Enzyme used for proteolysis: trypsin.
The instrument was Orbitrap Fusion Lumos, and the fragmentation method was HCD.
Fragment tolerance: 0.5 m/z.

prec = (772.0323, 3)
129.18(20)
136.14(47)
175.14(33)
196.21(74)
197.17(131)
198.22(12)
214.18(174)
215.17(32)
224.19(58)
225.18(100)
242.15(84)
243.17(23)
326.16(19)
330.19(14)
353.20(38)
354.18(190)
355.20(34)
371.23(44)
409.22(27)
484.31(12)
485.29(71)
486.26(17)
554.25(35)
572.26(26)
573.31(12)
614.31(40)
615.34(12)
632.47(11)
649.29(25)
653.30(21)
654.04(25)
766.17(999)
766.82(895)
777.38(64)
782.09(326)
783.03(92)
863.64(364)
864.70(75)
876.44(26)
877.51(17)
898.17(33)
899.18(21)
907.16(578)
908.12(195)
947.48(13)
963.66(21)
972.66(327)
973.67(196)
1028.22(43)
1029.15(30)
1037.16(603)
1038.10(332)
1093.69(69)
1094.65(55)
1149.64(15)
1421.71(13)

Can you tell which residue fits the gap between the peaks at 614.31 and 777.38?
The peaks are 163.07 apart, matching tyrosine (Y) with residue mass 163.06.

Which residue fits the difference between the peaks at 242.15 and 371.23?
The separation is 129.08, consistent with glutamate (E) at residue mass 129.04.

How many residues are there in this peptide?
Residues: 19.

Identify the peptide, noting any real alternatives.
QLEMSYGTVRDSAVYEYFR
Confidence: secure, 99%
Competing matches: none found

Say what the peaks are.
imm Y at 136.14, y(1)+ at 175.14, a(2)+ at 214.18, b(2)-H2O+ at 224.19, b(2)-NH3+ at 225.18, b(2)+ at 242.15, b(3)-H2O+ at 353.20, b(3)-NH3+ at 354.18, b(3)-NH3+ isotope at 355.20, b(3)+ at 371.23, b(5)-NH3+ at 572.26, b(5)-NH3+ isotope at 573.31, y(4)+ at 614.31, y(4)+ isotope at 615.34, y(10)++ at 653.30, prec-H2O+++ at 766.17, y(5)+ at 777.38, y(13)++ at 782.09, y(14)++ at 863.64, y(6)+ at 876.44, y(6)+ isotope at 877.51, y(15)-H2O++ at 898.17, y(15)++ at 907.16, y(7)+ at 947.48, y(16)-H2O++ at 963.66, y(16)++ at 972.66, y(17)-H2O++ at 1028.22, y(17)++ at 1037.16, y(18)++ at 1093.69, y(9)+ at 1149.64

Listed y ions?
y1, y4, y5, y6, y7, y9, y10, y13, y14, y15, y16, y17 and y18.

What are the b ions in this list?
b2 and b3.

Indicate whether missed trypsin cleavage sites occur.
The sequence shows 1: after R10.